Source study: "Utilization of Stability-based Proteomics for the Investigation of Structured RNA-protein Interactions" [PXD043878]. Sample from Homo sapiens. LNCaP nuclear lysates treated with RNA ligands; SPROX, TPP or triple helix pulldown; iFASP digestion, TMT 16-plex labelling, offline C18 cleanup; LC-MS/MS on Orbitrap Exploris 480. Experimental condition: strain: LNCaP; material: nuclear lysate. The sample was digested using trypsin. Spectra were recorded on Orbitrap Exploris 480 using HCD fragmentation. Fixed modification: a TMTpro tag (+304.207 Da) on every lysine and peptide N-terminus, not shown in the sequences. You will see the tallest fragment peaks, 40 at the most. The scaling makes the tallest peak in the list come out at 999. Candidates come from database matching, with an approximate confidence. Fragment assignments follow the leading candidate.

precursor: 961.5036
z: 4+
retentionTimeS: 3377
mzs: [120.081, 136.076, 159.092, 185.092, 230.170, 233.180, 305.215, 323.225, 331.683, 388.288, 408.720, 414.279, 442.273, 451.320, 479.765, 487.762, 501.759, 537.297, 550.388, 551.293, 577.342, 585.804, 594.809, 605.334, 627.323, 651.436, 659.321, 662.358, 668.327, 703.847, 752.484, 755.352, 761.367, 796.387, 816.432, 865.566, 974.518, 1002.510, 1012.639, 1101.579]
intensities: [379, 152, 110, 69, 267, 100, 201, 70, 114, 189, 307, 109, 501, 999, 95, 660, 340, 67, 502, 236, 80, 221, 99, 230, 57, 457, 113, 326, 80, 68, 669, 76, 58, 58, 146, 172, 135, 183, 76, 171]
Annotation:
- F immonium, 120.08
- Y immonium, 136.08
- W immonium, 159.09
- intact tag, 305.22
- b3^2, 331.68
- b5^2, 408.72
- a1, 414.28
- b1, 442.27
- y1, 451.32
- b6^2, 501.76
- y2, 550.39
- b7^2, 551.29
- a2, 577.34
- b8-H2O^2, 585.80
- b8^2, 594.81
- b2, 605.33
- y3, 651.44
- b9-H2O^2, 659.32
- b3, 662.36
- b9^2, 668.33
- b10^2, 703.85
- y4, 752.48
- b12^2, 796.39
- b5, 816.43
- y5, 865.57
- a6, 974.52
- b6, 1002.51
- y6, 1012.64
- b7, 1101.58
Proposed sequence: HYGPGWVSM(ox)ANAGKDTN(deam)GSQFFITTVK
Confidence in the match: leaning, 65%
Other candidates: HYGPGWVSM(ox)ANAGKDTNGSQFFITTVK picked at isotope +1 (doubtful, 10%); HYGPGWVSM(ox)AN(deam)AGKDTNGSQFFITTVK (doubtful, 5%); something unlisted (doubtful, 20%)
The 1 Da shift has two readings: isotope or deamidation.
Taxon: Homo sapiens